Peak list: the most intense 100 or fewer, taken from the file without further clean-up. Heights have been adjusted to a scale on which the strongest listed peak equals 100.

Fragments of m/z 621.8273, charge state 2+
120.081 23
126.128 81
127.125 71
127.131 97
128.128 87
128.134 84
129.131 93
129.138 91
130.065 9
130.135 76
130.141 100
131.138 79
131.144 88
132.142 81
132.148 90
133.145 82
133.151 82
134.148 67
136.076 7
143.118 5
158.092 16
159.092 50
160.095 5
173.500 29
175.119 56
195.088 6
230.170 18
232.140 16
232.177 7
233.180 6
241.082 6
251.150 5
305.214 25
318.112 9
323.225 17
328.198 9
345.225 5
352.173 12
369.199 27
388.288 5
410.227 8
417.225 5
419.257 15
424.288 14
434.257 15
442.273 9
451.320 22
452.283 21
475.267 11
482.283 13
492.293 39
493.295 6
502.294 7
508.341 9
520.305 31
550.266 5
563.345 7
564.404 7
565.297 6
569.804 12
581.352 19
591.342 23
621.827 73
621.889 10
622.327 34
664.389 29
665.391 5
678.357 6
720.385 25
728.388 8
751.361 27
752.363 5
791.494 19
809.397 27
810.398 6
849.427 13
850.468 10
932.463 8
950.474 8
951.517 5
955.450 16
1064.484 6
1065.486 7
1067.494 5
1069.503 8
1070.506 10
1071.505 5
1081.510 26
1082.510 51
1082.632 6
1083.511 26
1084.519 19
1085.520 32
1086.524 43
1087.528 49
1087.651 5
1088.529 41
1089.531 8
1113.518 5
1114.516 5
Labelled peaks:
ion	m/z
y1 +R	175.119
y3 +GL	345.225
y4 +F	492.293
y6 +GE	678.357
y7 +M	809.397
b1 +[+304.2071]-E	434.257
b2 +M	565.297
b4 +GE	751.361
b6 +FG	955.450
y1-17	158.092
y3-17	328.198
y4-17	475.267
prec^2	621.827
int MGE	318.112
imm. F	120.081
intact tag	305.214
tag reporter	126.128
tag reporter	127.125
tag reporter	127.131
tag reporter	128.128
tag reporter	128.134
tag reporter	129.131
tag reporter	129.138
tag reporter	130.135
tag reporter	130.141
tag reporter	131.138
tag reporter	131.144
tag reporter	132.142
tag reporter	132.148
tag reporter	133.145
tag reporter	133.151
tag reporter	134.148
y4 iso1	493.295
prec^2 iso1	622.327
b4 iso1	752.363
y7 iso1	810.398
Candidate: [+304.2071]-EMGEFGLR - almost certain, 99%
Mods: a TMTpro tag on the N-terminus
Theoretical neutral mass: 1241.6399 Da
Bonds covered: 6 of 7
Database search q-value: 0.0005
Taxon: Rattus norvegicus
Residues the ladder does not order: G3-E4

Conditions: Organism: Rattus norvegicus. Conditions of this sample: material: whole brain. Proteolysis: trypsin. Peptides were fragmented with HCD and the spectra were recorded on Orbitrap Fusion.